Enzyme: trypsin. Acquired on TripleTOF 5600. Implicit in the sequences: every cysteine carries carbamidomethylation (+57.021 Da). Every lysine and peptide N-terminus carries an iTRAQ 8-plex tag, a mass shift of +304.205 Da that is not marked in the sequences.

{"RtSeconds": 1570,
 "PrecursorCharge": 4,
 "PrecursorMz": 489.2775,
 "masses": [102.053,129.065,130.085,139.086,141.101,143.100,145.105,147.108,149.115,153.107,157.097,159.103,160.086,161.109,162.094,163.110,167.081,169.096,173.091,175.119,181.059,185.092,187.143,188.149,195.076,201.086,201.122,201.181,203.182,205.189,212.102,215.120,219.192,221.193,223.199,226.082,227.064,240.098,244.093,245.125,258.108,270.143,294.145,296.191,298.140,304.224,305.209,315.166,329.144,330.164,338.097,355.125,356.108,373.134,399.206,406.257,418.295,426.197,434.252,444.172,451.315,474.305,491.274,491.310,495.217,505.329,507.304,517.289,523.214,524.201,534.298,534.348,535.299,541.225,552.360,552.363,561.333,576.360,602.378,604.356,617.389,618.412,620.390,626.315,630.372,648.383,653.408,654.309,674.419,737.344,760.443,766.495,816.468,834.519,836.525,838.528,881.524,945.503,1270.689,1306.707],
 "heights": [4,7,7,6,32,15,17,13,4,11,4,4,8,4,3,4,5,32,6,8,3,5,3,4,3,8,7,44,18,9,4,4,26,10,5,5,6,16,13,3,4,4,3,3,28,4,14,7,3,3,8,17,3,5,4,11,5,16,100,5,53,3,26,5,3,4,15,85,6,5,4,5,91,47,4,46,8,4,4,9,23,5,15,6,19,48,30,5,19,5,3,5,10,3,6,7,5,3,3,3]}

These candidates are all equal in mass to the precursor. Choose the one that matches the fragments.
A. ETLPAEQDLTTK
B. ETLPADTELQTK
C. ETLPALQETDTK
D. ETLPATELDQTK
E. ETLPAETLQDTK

A, sequence ETLPAEQDLTTK. In terms of matched b and y ions, the counts are 11 for A, 7 for B, 7 for C, 7 for D and 8 for E.

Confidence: 99%
Peak annotations:
y1 +K 451.315
y2 +T 552.363
y3 +T 653.408
y4 +L 766.495
y5 +D 881.524
y9 1306.707
b1 +E 434.252
b2 +T 535.299
b3 +L 648.383
b5 +PA 816.468
b6 +E 945.503
y2-H2O 534.348
b2-H2O 517.289
b3-H2O 630.372
a1 406.257
a2 507.304
a3 620.390
internal PA-CO 141.101
internal PA 169.096
internal AE-CO 173.091
internal AE 201.086
internal EQ-H2O 240.098
internal QD 244.093
internal EQ 258.108
internal PAE 298.140
internal AEQ 329.144
internal DLT 330.164
internal EQD-H2O 355.125
internal EQD 373.134
internal PAEQ 426.197
internal AEQD 444.172
internal PAEQD 541.225
internal PAEQDL 654.309
E immonium 102.053
tag ion 305.209